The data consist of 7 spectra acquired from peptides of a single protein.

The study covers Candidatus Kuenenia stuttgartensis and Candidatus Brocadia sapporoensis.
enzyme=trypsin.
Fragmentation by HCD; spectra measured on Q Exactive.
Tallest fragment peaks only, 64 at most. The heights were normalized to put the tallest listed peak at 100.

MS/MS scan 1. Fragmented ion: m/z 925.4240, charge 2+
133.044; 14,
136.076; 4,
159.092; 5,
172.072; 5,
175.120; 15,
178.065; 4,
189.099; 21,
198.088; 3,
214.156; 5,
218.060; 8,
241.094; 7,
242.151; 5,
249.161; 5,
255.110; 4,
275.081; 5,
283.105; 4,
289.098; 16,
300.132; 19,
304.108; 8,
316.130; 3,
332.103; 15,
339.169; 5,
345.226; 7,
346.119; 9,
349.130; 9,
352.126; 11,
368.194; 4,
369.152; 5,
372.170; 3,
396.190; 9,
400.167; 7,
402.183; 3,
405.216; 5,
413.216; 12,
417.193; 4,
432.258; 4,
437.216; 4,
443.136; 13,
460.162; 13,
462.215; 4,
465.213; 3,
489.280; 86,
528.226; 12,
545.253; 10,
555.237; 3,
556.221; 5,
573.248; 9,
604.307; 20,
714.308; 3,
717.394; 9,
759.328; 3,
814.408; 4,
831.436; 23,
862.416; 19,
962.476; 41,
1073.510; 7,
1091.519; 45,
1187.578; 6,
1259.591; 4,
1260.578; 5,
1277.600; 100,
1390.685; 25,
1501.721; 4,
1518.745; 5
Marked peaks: {"immonium C(cam)": 133.044, "immonium W": 159.092, "b3": 172.072, "y1": 175.120, "int(QI-CO)": 214.156, "int(GC(+57.02))": 218.060, "int(QI)": 242.151, "int(GGC(+57.02))": 275.081, "int(C(+57.02)Q)": 289.098, "a4": 304.108, "int(WE)": 316.130, "b4": 332.103, "y3": 345.226, "int(GC(+57.02)Q)": 346.119, "int(C(+57.02)QI)": 402.183, "y4": 432.258, "b5-NH3": 443.136, "b5": 460.162, "y5": 489.280, "a6": 545.253, "b6-H2O": 555.237, "b6-NH3": 556.221, "b6": 573.248, "y6": 604.307, "y7": 717.394, "b7": 759.328, "y8-NH3": 814.408, "y8": 831.436, "y9": 962.476, "y10-H2O": 1073.510, "y10": 1091.519, "y11-H2O": 1259.591, "y11-NH3": 1260.578, "y11": 1277.600, "y12": 1390.685, "y13-NH3": 1501.721, "y13": 1518.745}
ID: GGGC(+57.02)QIWEMNIDGSGLR
Assignment confidence: 0.99
Close rivals: none

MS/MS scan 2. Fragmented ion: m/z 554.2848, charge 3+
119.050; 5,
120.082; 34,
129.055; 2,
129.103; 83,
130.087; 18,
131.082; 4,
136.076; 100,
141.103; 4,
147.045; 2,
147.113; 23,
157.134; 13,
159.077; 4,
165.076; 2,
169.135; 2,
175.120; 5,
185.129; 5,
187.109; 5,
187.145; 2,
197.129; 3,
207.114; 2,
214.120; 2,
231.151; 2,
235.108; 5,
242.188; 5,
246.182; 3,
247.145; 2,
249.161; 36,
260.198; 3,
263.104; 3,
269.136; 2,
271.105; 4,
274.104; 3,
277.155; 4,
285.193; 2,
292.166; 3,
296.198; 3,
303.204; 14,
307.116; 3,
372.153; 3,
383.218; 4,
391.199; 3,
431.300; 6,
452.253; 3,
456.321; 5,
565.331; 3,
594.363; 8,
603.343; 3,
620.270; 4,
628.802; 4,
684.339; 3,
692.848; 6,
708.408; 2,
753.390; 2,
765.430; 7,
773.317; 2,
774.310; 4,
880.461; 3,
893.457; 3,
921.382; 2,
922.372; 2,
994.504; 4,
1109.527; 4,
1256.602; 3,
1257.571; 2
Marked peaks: {"immonium F": 120.082, "y1-H2O": 129.103, "y1-NH3": 130.087, "immonium Y": 136.076, "y1": 147.113, "int(FD-CO)": 235.108, "int(LK)": 242.188, "y2": 246.182, "a2": 249.161, "int(FD)": 263.104, "b2": 277.155, "y3-H2O": 285.193, "int(YK)": 292.166, "y3": 303.204, "y7^2": 383.218, "b6^2": 391.199, "y4": 431.300, "y5": 594.363, "y11^2": 628.802, "y12-NH3^2": 684.339, "y12^2": 692.848, "y6": 708.408, "y7": 765.430, "y8": 880.461, "y9": 994.504, "y10": 1109.527, "y11": 1256.602}
ID: YLKFDNDGNYKGVK
Assignment confidence: 0.99
Close rivals: none

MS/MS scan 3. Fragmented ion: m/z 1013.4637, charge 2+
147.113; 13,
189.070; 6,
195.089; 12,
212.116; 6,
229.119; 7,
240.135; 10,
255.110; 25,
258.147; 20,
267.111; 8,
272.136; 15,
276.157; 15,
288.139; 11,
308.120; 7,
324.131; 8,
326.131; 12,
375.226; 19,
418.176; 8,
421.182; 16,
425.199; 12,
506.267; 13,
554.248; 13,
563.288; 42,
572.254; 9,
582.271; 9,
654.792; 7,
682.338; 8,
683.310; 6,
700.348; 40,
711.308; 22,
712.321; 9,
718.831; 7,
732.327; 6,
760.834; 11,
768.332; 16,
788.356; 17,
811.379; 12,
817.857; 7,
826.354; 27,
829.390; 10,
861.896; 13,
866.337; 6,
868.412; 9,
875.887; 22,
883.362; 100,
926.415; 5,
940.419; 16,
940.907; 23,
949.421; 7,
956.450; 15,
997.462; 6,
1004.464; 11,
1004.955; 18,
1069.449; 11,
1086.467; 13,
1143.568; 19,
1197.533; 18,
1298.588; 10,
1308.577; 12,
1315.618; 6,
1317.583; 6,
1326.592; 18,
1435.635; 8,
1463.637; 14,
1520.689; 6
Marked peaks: {"y1": 147.113, "int(GM)": 189.070, "int(HG)": 195.089, "int(VE)": 229.119, "b2-NH3": 255.110, "y2-H2O": 258.147, "int(EH)": 267.111, "b2": 272.136, "y2": 276.157, "int(GMV)": 288.139, "int(EHG)": 324.131, "int(HGM)": 326.131, "y3": 375.226, "b3-NH3": 418.176, "int(HGMV)": 425.199, "y4": 506.267, "y5": 563.288, "b4": 582.271, "b10-H2O^2": 654.792, "y6-H2O": 682.338, "y6-NH3": 683.310, "y6": 700.348, "b5": 711.308, "b11^2": 732.327, "b12^2": 760.834, "b6": 768.332, "y7-H2O": 811.379, "b13^2": 826.354, "y7": 829.390, "b7-NH3": 866.337, "b14^2": 875.887, "b7": 883.362, "b15^2": 940.419, "p-H2O^2": 1004.464, "p-NH3^2": 1004.955, "b8": 1069.449, "y9": 1143.568, "b9": 1197.533, "y11-NH3": 1298.588, "b10-H2O": 1308.577, "y11": 1315.618, "b10": 1326.592, "b11": 1463.637}
ID: DRYFEGDWKEHGMVEK
Assignment confidence: 0.99
Close rivals: none

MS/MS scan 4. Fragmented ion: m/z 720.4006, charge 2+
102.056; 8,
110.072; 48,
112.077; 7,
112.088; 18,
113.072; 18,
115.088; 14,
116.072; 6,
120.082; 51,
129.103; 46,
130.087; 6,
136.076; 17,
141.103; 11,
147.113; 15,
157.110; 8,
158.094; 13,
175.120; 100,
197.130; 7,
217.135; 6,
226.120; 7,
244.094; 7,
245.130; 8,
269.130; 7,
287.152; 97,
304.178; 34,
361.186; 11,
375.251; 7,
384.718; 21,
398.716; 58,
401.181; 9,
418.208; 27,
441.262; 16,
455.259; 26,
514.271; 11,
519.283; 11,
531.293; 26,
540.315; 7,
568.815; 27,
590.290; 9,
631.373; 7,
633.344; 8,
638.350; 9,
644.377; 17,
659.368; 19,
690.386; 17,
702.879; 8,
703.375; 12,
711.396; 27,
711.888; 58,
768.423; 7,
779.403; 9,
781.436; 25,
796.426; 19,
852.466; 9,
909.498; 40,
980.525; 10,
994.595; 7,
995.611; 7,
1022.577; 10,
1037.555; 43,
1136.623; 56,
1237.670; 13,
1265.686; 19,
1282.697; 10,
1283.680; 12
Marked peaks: {"immonium E": 102.056, "immonium H": 110.072, "immonium R-NH3": 112.088, "immonium F": 120.082, "y1-H2O": 157.110, "y1-NH3": 158.094, "y1": 175.120, "int(GGE)": 244.094, "b2-NH3": 287.152, "b2": 304.178, "y3": 361.186, "a3": 375.251, "b8^2": 398.716, "y4-NH3": 401.181, "y4": 418.208, "b9^2": 455.259, "b5-NH3": 514.271, "y11^2": 519.283, "y5": 531.293, "b11^2": 540.315, "b12^2": 568.815, "a7": 631.373, "b13^2": 633.344, "y13-NH3^2": 638.350, "y6": 644.377, "b7": 659.368, "p-H2O^2": 711.396, "p-NH3^2": 711.888, "b8-NH3": 779.403, "y7": 781.436, "b8": 796.426, "y8": 852.466, "b9": 909.498, "y10": 980.525, "y11": 1037.555, "b12": 1136.623, "b13": 1265.686}
ID: FRVGAGAHLLGGER
Assignment confidence: 0.99
Close rivals: none

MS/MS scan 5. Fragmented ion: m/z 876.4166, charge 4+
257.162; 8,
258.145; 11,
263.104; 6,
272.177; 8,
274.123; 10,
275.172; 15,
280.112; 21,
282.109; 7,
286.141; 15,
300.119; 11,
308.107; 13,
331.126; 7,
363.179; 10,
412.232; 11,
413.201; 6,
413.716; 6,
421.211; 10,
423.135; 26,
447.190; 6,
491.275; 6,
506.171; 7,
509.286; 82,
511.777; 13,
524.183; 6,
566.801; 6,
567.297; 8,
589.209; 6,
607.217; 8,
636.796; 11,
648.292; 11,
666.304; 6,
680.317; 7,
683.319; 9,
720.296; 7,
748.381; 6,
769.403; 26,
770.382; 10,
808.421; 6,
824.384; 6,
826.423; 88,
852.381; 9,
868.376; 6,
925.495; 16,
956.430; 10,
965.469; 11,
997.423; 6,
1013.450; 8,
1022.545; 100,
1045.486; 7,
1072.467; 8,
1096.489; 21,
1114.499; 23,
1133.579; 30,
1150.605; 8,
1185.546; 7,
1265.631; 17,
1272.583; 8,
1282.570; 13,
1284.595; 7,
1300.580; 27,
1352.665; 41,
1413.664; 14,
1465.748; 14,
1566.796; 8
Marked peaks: {"y2-H2O": 257.162, "a3": 258.145, "int(FD)": 263.104, "int(IC(+57.02))": 274.123, "y2": 275.172, "int(C(+57.02)F-CO)": 280.112, "b3": 286.141, "int(C(+57.02)F)": 308.107, "int(SDQ)": 331.126, "int(PHQ)": 363.179, "y3": 412.232, "y7^2": 413.716, "int(C(+57.02)FD)": 423.135, "int(EGYP)": 447.190, "y4-H2O": 491.275, "y4": 509.286, "y9^2": 511.777, "int(C(+57.02)FDT)": 524.183, "y10-NH3^2": 567.297, "int(PHSWGT)": 666.304, "b6": 683.319, "y6": 769.403, "y7": 826.423, "y8": 925.495, "b8": 956.430, "y17^2": 965.469, "b9": 1013.450, "y9": 1022.545, "y18^2": 1045.486, "b10-H2O": 1096.489, "b10": 1114.499, "y10-NH3": 1133.579, "y10": 1150.605, "y11": 1265.631, "a11": 1272.583, "b11-H2O": 1282.570, "b11": 1300.580, "y12": 1352.665, "b12": 1413.664, "y13": 1465.748, "y14": 1566.796}
ID: VEGYPHSWGTWIC(+57.02)FDTTLSDQPVGPYPHQK
Assignment confidence: 0.99
Close rivals: none

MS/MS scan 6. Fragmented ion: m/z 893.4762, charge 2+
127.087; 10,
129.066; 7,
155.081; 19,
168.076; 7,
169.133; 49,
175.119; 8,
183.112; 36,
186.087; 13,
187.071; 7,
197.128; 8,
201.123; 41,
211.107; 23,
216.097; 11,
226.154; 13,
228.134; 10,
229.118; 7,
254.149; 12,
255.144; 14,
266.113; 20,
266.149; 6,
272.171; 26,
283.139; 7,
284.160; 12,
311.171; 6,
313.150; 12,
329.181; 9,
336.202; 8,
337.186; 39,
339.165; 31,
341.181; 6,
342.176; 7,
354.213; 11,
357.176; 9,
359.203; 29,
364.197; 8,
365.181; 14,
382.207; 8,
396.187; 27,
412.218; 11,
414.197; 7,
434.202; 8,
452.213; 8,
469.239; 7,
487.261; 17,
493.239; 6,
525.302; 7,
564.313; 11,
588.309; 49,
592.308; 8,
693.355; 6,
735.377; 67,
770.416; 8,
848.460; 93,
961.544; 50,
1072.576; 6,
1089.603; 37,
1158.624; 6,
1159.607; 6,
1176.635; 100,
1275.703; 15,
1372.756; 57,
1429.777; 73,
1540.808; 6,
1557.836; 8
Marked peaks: {"int(GP-CO)": 127.087, "int(GP)": 155.081, "int(PV-CO)": 169.133, "y1": 175.119, "int(QG)": 186.087, "int(PV)": 197.128, "a2": 201.123, "b2-H2O": 211.107, "int(SQ)": 216.097, "int(VQ)": 228.134, "b2": 229.118, "int(GPV)": 254.149, "y2-NH3": 255.144, "int(PVS-H2O)": 266.149, "y2": 272.171, "int(QGP)": 283.139, "int(PVS)": 284.160, "int(QSP)": 313.150, "a3": 329.181, "b3-H2O": 339.165, "int(GPVS)": 341.181, "y3-NH3": 342.176, "b3": 357.176, "y3": 359.203, "int(VQGP)": 382.207, "b4-H2O": 396.187, "int(PVSQ)": 412.218, "b4": 414.197, "y4": 487.261, "b5-H2O": 493.239, "int(PVSQI)": 525.302, "y5": 588.309, "b6-H2O": 592.308, "y6": 735.377, "y14-H2O^2": 770.416, "y7": 848.460, "y8": 961.544, "y9-NH3": 1072.576, "y9": 1089.603, "y10-H2O": 1158.624, "y10-NH3": 1159.607, "y10": 1176.635, "y11": 1275.703, "y12": 1372.756, "y13": 1429.777, "y14-NH3": 1540.808, "y14": 1557.836}
ID: EVQGPVSQILFTQSPR
Assignment confidence: 0.99
Close rivals: none

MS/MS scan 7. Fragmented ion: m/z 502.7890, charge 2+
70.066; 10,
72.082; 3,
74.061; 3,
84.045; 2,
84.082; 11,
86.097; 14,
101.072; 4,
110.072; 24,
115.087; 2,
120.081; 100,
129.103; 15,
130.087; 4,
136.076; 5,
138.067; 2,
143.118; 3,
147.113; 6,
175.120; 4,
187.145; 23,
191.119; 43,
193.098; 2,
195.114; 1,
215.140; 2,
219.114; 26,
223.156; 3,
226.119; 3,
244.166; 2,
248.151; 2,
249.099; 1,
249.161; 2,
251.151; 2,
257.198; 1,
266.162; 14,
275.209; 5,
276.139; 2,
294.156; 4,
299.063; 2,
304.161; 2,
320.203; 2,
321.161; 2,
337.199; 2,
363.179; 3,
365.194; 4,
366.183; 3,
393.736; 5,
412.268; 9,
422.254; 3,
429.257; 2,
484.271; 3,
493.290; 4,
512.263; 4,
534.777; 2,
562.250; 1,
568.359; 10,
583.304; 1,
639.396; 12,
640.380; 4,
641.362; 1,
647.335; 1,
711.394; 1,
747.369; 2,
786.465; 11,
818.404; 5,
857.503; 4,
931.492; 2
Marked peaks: {"immonium V": 72.082, "immonium K-NH3": 84.082, "immonium H": 110.072, "immonium F": 120.081, "y1-H2O": 129.103, "y1-NH3": 130.087, "y1": 147.113, "a2": 191.119, "b2": 219.114, "y2-H2O": 257.198, "int(HK)": 266.162, "y2": 275.209, "int(GVH)": 294.156, "y6^2": 320.203, "int(AGVH)": 365.194, "b3": 366.183, "y7^2": 393.736, "y3": 412.268, "int(GVHK)": 422.254, "y8^2": 429.257, "y5": 568.359, "y6": 639.396, "y7": 786.465, "y8": 857.503}
ID: FAFAGVHKK
Assignment confidence: 0.99
Close rivals: none

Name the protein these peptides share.
Hydrazine synthase subunit alpha (kuste2861, Q1Q0T2, Kuenenia stuttgartiensis).

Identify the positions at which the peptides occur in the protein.
EVQGPVSQILFTQSPR (51-66), FAFAGVHKK (118-126), GGGCQIWEMNIDGSGLR (127-143), DRYFEGDWKEHGMVEK (174-189), VEGYPHSWGTWICFDTTLSDQPVGPYPHQK (448-477), FRVGAGAHLLGGER (505-518), YLKFDNDGNYKGVK (623-636).

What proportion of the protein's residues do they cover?
Of the 809 residues in the protein, the peptides cover 116, or 14%.